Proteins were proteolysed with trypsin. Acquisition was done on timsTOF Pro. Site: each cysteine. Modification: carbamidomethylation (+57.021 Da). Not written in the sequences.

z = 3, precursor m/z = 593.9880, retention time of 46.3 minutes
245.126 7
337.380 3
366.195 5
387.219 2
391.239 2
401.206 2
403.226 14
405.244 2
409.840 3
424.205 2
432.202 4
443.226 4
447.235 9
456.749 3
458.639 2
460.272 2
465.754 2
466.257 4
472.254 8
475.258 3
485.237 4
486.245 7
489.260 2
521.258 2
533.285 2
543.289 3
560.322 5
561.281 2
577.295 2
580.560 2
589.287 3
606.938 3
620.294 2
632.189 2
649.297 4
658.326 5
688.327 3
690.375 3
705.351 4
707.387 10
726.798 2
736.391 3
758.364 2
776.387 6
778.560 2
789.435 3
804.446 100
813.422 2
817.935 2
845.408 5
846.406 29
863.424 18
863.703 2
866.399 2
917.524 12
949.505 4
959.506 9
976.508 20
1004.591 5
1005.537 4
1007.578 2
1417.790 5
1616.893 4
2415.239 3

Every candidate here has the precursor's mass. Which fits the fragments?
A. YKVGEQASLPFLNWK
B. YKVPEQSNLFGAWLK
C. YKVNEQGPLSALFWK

A
Matched b and y ions by option: 12 for A, 2 for B and 2 for C.

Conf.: 99%
Fragment matches: 447.235 is y3, 560.322 is y4, 707.387 is y5, 804.446 is y6, 917.524 is y7, 1616.893 is y14, 391.239 is b3, 577.295 is b5, 705.351 is b6, 776.387 is b7, 863.424 is b8, 976.508 is b9, 543.289 is y4-NH3, 658.326 is y11-NH3 2+, 736.391 is y13-NH3 2+, 688.327 is b6-NH3, 845.408 is b8-H2O, 846.406 is b8-NH3, 245.126 is int. PF, 472.254 is int. PFLN, 561.281 is int. FLNW